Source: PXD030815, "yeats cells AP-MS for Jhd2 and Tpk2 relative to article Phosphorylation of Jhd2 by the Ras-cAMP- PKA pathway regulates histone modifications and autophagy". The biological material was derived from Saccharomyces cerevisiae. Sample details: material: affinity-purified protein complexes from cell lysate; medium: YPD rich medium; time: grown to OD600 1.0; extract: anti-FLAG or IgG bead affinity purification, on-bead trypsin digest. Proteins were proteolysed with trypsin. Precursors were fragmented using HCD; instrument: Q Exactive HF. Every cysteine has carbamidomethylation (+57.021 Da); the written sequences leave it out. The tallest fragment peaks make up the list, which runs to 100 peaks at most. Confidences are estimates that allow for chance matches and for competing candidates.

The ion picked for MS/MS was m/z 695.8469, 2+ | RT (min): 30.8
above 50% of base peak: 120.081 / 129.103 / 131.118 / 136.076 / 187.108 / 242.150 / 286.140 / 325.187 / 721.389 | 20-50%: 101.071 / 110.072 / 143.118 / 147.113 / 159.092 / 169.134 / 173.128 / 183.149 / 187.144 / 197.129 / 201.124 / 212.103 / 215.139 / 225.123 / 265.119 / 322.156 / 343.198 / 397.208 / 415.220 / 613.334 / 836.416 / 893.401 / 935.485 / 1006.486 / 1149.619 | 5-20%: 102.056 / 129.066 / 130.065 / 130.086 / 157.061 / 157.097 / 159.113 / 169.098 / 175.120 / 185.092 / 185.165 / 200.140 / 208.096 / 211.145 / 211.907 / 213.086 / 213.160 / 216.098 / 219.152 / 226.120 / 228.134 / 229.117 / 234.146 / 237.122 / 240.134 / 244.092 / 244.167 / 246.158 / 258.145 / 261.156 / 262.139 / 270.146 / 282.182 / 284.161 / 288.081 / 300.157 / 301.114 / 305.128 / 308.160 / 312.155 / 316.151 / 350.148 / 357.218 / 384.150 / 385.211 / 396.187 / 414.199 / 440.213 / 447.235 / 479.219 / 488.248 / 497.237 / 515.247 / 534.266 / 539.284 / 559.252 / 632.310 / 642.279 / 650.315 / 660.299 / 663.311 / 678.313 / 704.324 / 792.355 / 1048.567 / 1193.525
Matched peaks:
immonium E: 102.056
y1-H2O: 129.103
y1-NH3: 130.086
y1: 147.113
immonium W: 159.092
a3: 258.145
y2: 261.156
b3: 286.140
b4: 385.211
y3: 447.235
y4: 534.266
y5: 663.311
y6: 792.355
y7: 893.401
y8: 1006.486
Ranking: {"GDLVITEESWNK": "very likely"}
Mods: none; Elemental formula: C61H95N15O22; Calculated monoisotopic mass: 1389.6776 Da; Backbone bonds with an ion: 9 of 11; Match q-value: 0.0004; Source protein: NADPH-dependent aldehyde reductase ARI1 (ARI1, P53111); Organism: Saccharomyces cerevisiae; Observed mass: 1389.679 Da; Order not shown by the fragments: G1-L3